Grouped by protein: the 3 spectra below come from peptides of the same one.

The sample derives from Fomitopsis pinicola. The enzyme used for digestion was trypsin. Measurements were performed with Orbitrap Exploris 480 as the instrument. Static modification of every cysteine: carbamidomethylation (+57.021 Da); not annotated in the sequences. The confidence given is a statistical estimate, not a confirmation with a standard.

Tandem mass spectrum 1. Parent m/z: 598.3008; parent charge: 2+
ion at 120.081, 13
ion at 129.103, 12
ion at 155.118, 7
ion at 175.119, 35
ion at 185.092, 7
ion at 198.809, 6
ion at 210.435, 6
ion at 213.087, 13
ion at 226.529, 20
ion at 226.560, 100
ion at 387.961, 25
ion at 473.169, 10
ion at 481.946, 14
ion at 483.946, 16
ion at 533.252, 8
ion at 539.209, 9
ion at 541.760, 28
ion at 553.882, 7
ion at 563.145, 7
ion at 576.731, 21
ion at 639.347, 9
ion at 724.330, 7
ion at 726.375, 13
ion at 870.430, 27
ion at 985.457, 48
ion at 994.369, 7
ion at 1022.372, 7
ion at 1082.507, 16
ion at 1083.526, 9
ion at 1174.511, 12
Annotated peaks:
- y1 +R, 175.119
- y5, 639.347
- y6 +S, 726.375
- y8 +GS, 870.430
- y9 +D, 985.457
- y10 +P, 1082.507
- y10^2, 541.760
Possible identities:
#1 IPDGSSTTVYR (confidence 0.99)

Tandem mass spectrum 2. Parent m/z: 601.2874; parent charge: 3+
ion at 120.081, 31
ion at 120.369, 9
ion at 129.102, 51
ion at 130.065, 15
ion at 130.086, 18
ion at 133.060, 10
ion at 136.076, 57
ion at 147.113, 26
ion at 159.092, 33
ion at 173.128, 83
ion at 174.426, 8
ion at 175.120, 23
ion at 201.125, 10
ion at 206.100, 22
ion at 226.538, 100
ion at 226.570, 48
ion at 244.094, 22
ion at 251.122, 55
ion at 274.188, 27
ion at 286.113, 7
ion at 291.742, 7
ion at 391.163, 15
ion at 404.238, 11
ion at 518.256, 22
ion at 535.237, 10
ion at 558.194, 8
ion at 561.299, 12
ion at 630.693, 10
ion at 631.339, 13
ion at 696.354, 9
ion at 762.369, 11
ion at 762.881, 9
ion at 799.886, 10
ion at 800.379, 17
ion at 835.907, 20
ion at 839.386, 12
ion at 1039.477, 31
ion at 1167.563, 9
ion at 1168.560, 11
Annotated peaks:
- y1 +K, 147.113
- y4 +EWV, 561.299
- y6 +YD, 839.386
- y8 +AE, 1039.477
- y9 +K, 1167.563
- y12^2 +DQL, 762.369
- y13^2 +F, 835.907
- y1-18, 129.102
- y1-17, 130.086
- y11-17^2, 696.354
- a2, 251.122
- int. FDQ, 391.163
- immonium F, 120.081
- immonium Y, 136.076
- immonium W, 159.092
- y9 13C, 1168.560
Possible identities:
#1 MFDQLKAEYDEWVK (confidence 0.99)

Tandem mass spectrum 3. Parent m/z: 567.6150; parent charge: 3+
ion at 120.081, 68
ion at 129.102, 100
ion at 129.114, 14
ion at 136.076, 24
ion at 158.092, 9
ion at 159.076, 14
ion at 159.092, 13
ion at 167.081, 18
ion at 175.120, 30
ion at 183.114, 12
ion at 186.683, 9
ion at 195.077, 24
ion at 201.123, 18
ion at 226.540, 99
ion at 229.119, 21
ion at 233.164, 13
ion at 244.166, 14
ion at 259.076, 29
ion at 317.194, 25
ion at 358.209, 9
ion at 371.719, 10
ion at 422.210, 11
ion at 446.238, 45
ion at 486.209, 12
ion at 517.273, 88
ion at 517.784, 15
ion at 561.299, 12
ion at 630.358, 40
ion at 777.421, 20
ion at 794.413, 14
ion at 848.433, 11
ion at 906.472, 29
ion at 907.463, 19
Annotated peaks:
- y1 +R, 175.120
- y3 +AA, 317.194
- y4 +E, 446.238
- y5 +A, 517.273
- y6 +L, 630.358
- y7 +F, 777.421
- y8 +E, 906.472
- y9^2 +K, 517.784
- y1-17, 158.092
- b2-17, 259.076
- b4-18, 486.209
- int. VE-28, 201.123
- int. VE, 229.119
- immonium F, 120.081
- immonium R, 129.114
- immonium Y, 136.076
Possible identities:
#1 QM(+15.99)VEYKEFLAEAAR (confidence 0.99)

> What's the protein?
Probable threonine--tRNA ligase, cytoplasmic (FOMPIDRAFT_1026618, S8F2H6, Fomitopsis schrenkii).

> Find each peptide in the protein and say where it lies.
MFDQLKAEYDEWVK (60-73), IPDGSSTTVYR (241-251), QMVEYKEFLAEAAR (305-318).

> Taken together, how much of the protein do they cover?
The coverage comes to 39 of 728 residues, or 5%.